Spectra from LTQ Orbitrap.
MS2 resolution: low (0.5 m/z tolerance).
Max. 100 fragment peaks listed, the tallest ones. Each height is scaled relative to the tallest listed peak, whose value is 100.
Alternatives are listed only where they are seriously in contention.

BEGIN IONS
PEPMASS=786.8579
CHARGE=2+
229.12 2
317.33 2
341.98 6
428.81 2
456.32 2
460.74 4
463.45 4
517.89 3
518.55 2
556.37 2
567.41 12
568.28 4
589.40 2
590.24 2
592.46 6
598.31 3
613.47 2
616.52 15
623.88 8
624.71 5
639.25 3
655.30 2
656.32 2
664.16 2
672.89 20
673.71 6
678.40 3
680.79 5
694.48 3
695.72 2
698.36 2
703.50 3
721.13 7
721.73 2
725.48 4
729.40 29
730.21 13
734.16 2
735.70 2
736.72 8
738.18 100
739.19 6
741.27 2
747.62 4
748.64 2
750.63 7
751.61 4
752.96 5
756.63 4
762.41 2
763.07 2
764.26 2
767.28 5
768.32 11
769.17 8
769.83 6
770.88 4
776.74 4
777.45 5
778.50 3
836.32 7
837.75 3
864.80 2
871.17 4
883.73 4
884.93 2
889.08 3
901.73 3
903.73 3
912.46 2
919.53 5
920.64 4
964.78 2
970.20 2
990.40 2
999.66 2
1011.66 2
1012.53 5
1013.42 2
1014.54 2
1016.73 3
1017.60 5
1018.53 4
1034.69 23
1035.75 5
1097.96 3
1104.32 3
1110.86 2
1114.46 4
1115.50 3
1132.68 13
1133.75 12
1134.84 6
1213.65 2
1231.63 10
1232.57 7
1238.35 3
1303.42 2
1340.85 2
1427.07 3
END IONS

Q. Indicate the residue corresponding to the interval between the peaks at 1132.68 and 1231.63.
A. The observed gap, 98.95, agrees with the residue mass of valine (V), 99.07.

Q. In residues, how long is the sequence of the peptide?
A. It has 13 residues.

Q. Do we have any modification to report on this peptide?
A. Yes. To report: phosphorylation on T6.

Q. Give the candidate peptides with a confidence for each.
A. DLIVDT[+79.9663]DEEKTSK
Match confidence: 98%

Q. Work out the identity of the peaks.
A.
ion	m/z
b2+	229.12
y4+	463.45
b5+	556.37
y5+	592.46
y10++	616.52
y11-H3PO4++	623.88
b6-H3PO4+	639.25
y11++	672.89
y12++	729.40
precursor-H3PO4++	738.18
y7+	836.32
y8-H3PO4+	919.53
b9-H3PO4+	1012.53
b9-H3PO4+ isotope	1013.42
y9-H3PO4+	1034.69
y9-H3PO4+ isotope	1035.75
y9-H2O+	1114.46
y9+	1132.68
y9+ isotope	1133.75
y10+	1231.63
y10+ isotope	1232.57

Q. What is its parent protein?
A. Protein PHOTOPERIOD-INDEPENDENT EARLY FLOWERING 1 (PIE1, Q7X9V2), residues 1573 to 1585.

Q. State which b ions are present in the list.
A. b2 and b5.

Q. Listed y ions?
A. y4, y5, y7, y9, y10, y11 and y12.

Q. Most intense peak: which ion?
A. At m/z 738.18 the ion is precursor-H3PO4++, which denotes the whole peptide after loss of phosphoric acid.